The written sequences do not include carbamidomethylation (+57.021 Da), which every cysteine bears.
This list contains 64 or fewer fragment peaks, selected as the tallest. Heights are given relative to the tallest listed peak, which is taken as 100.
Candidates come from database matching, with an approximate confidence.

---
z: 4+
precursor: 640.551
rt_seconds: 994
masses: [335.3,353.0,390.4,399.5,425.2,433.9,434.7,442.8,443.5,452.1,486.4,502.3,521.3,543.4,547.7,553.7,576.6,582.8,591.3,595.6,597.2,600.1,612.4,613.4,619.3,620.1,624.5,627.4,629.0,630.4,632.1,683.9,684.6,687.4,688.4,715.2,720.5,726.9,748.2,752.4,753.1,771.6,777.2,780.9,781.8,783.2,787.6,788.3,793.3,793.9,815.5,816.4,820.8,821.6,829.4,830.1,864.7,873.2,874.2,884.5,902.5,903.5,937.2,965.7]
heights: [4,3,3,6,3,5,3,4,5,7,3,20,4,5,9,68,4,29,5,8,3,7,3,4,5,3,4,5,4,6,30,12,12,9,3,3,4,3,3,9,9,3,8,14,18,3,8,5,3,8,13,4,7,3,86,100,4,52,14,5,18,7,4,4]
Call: GRQGSGSGQSPGHGQRGSGSRQSPSY (0.90)
Chemical formula: C100H159N41O39; Theoretical neutral mass: 2558.1719 Da; Intensity explained: 45%; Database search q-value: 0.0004; Taxon: Homo sapiens; Order not shown by the fragments: G1-S5, G14-Y26
Peak labels: 486.4 is b5, 502.3 is y14+++, 543.4 is b6, 553.7 is y16+++, 630.4 is b7, 683.9 is y13++, 687.4 is b8, 688.4 is b8 isotope, 752.4 is y14++, 780.9 is y15++, 815.5 is b9, 816.4 is b9 isotope, 829.4 is y16++, 873.2 is y17++, 902.5 is b10, 903.5 is b10 isotope

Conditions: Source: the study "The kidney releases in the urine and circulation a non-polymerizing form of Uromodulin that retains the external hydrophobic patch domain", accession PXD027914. The sample derives from Homo sapiens. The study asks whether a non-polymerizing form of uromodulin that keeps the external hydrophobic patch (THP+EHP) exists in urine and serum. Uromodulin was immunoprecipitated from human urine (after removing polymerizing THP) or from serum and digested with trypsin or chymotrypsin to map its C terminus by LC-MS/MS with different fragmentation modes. The sample: method: Orbitrap Fusion Lumos, chymotrypsin digest, CID. The peptides result from digestion with chymotrypsin. Which fragmentation method? CID. MS2 resolution: low (0.5 m/z tolerance).